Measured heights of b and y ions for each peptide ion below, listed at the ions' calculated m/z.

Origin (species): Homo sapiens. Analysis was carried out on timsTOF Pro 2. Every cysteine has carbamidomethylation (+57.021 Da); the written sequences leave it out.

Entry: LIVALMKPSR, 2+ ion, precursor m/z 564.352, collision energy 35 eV
227.175,316 = b2
262.151,88 = y2
326.244,157 = b3
359.204,132 = y3
397.281,197 = b4
487.299,490 = y4
510.365,253 = b5
618.339,824 = y5
731.423,410 = y6
802.460,708 = y7
901.529,1000 = y8
953.585,119 = b9
1014.613,70 = y9

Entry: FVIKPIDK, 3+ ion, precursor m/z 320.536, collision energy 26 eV
262.140,582 = y2
375.224,137 = y3
472.277,1000 = y4
585.376,186 = b5
600.372,360 = y5
713.456,159 = y6

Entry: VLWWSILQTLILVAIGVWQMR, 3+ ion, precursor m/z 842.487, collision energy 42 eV
719.366,1000 = y5
776.387,531 = y6
889.471,432 = y7
960.508,506 = y8
1059.577,543 = y9

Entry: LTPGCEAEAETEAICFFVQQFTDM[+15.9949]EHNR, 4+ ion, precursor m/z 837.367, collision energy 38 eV
658.286,492 = b6
661.283,735 = y10++
702.299,477 = y5
784.352,705 = y12++
858.366,811 = b8
929.403,1000 = b9
937.901,758 = y14++
994.443,682 = y15++
1029.962,833 = y16++
1065.442,455 = y8
1193.500,288 = y9
1245.047,182 = y20++
1359.573,68 = b13

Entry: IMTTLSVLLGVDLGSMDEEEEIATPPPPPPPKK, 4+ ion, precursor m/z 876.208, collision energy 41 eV
663.419,575 = y6
746.412,425 = b7
760.472,793 = y7
857.524,874 = y8
878.462,1000 = y16++
954.577,942 = y9
972.580,391 = b9
1029.601,701 = b10
1130.064,805 = y21++
1187.578,896 = y22++
1265.623,655 = y24++
1322.165,103 = y25++
1497.831,563 = y14
1528.299,908 = y29++

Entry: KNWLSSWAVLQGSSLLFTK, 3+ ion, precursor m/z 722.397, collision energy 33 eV
395.229,980 = y3
487.248,1000 = b8++
593.324,930 = b10++
621.397,770 = y5
852.483,390 = y8
973.489,340 = b8
1072.557,670 = b9

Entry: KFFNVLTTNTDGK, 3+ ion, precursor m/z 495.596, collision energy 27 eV
635.299,1000 = y6
636.350,862 = b5
736.347,605 = y7
849.431,495 = y8
850.482,596 = b7

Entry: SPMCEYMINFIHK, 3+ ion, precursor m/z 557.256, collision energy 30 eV
142.589,29 = y2++
284.172,282 = y2
397.256,312 = y3
451.749,266 = y7++
476.163,334 = b4
544.324,331 = y4
605.206,302 = b5
658.367,1000 = y5
677.818,292 = y10++
768.269,380 = b6
771.451,247 = y6
899.310,179 = b7
902.492,127 = y7
1065.555,192 = y8
1126.437,140 = b9
1194.598,218 = y9

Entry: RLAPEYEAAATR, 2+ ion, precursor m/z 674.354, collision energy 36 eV
341.230,690 = b3
489.278,659 = y5
567.325,341 = b5
730.388,775 = b6
781.384,225 = y7
859.431,1000 = b7
910.427,357 = y8
1007.479,287 = y9
1078.516,450 = y10
1191.600,318 = y11

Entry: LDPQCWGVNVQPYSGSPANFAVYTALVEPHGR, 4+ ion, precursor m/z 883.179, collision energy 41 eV
298.151,449 = y5++
454.230,488 = b4
466.252,309 = y4
595.295,1000 = y5
614.260,406 = b5
656.854,605 = y12++
694.363,375 = y6
787.410,250 = y14++
800.340,82 = b6
807.447,348 = y7
857.361,133 = b7
871.455,355 = y16++
878.484,234 = y8
914.971,305 = y17++
943.481,305 = y18++
956.429,180 = b8
979.532,207 = y9
986.997,449 = y19++
1070.472,234 = b9
1117.055,414 = y21++
1142.595,312 = y10
1169.541,234 = b10
1230.619,285 = y23++
1241.664,195 = y11
1297.599,184 = b11
1312.701,129 = y12